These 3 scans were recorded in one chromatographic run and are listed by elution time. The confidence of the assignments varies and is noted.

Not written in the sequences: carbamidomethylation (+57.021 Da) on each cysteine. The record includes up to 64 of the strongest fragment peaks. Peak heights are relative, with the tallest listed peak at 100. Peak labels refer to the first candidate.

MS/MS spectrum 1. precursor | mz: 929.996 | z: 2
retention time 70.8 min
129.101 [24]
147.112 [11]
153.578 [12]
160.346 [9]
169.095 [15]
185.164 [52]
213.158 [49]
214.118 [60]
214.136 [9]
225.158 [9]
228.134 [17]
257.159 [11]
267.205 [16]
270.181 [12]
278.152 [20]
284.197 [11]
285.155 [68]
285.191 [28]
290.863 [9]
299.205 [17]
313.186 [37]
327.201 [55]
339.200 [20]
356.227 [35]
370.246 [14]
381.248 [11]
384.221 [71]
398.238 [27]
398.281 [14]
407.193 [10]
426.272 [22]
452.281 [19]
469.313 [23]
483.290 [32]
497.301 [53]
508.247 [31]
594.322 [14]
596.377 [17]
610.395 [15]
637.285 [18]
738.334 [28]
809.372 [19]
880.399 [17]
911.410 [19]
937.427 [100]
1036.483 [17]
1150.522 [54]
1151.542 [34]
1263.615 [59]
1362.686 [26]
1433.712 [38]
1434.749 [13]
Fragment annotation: 129.101 [y1-18]; 147.112 [y1]; 185.164 [a2]; 213.158 [b2]; 214.118 [NV internal]; 228.134 [IN internal]; 270.181 [b3]; 278.152 [y2]; 284.197 [AVI internal]; 285.155 [GGVA internal]; 299.205 [a4]; 313.186 [VGGV internal]; 327.201 [b4]; 384.221 [INVG internal]; 398.238 [AVIN internal]; 407.193 [y3]; 426.272 [b5]; 469.313 [a6]; 497.301 [b6]; 508.247 [y4]; 596.377 [b7]; 637.285 [y5]; 738.334 [y6]; 809.372 [y7]; 880.399 [y8]; 937.427 [y9]; 1036.483 [y10]; 1150.522 [y11]; 1263.615 [y12]; 1362.686 [y13]; 1433.712 [y14]
Peptide: IVGGVAVINVGAATETEMK (almost certain, 99%)
Protein match: Chaperonin GroEL (groEL, A0A0K2G9S5)

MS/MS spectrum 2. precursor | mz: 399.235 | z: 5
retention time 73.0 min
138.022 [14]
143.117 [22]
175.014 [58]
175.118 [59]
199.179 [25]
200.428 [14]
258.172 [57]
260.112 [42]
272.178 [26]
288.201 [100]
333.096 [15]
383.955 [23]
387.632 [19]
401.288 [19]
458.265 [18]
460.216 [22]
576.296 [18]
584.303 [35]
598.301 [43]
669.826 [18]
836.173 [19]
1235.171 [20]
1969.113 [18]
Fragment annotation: 175.118 [y1]; 199.179 [a2]; 288.201 [y2]; 401.288 [y3]; 598.301 [b11(2+)]
Peptide: LLGHNHIGSEHLLLGLLR (about even, 60%)

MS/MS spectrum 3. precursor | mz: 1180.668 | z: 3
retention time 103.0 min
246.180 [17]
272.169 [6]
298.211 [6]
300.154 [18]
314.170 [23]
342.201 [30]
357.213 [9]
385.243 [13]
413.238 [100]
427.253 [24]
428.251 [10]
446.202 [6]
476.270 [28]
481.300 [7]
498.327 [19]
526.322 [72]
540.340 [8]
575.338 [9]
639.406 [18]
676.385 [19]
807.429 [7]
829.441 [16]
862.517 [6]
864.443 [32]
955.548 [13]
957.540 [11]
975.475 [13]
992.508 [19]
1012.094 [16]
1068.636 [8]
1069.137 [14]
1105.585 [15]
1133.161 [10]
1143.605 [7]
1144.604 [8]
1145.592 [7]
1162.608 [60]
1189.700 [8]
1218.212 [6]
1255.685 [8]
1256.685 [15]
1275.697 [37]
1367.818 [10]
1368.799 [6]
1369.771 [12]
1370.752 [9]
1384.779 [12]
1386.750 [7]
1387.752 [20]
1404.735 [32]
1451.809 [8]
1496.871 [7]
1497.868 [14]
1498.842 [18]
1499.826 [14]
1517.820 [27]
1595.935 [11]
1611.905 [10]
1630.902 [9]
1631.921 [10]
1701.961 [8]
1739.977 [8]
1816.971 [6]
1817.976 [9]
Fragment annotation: 246.180 [y2]; 298.211 [AII internal]; 300.154 [VEA internal]; 314.170 [EAI internal]; 342.201 [b3]; 357.213 [y3-18]; 385.243 [a4]; 413.238 [b4]; 427.253 [EAII internal]; 428.251 [KDAL internal]; 476.270 [y4]; 498.327 [a5]; 526.322 [b5]; 575.338 [y5]; 639.406 [b6]; 676.385 [y6]; 807.429 [y7]; 862.517 [b15(2+)]; 864.443 [y8]; 955.548 [b17(2+)]; 975.475 [y9-17]; 992.508 [y9]; 1012.094 [b18(2+)]; 1068.636 [b19(2+)]; 1069.137 [b19(2+) M+1]; 1105.585 [y10]; 1133.161 [b20(2+)]; 1144.604 [y21(2+)]; 1145.592 [y11-17]; 1162.608 [y11]; 1189.700 [b21(2+)]; 1218.212 [b22(2+)]; 1256.685 [y23-17(2+)]; 1275.697 [y12]; 1367.818 [b12]; 1404.735 [y13]; 1496.871 [b13]; 1498.842 [y27-18(2+)]; 1499.826 [y14-18]; 1517.820 [y14]; 1595.935 [b14]; 1630.902 [y15]; 1816.971 [y17]; 1817.976 [y17 M+1]
Peptide: LVEAIIKPFKLDEVKDALLEIGIQGMTVTEVK (almost certain, 99%)
Protein match: Nitrogen regulatory protein PII (glnB, A0A0K2G9Q0)

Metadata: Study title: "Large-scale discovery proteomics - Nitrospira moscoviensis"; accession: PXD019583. Sampled organism(s): Nitrospira moscoviensis. Sample conditions: run type: fraction series; strain: M-1; genome: NZ_CP011801.1; material: cells; medium: NOB mineral salts medium with nitrite; setting: membrane bioreactor, steady state; extract: soluble protein fraction, high pH reversed-phase fractionated; fraction: high pH fraction 8. Digest: trypsin. Which instrument? Q Exactive.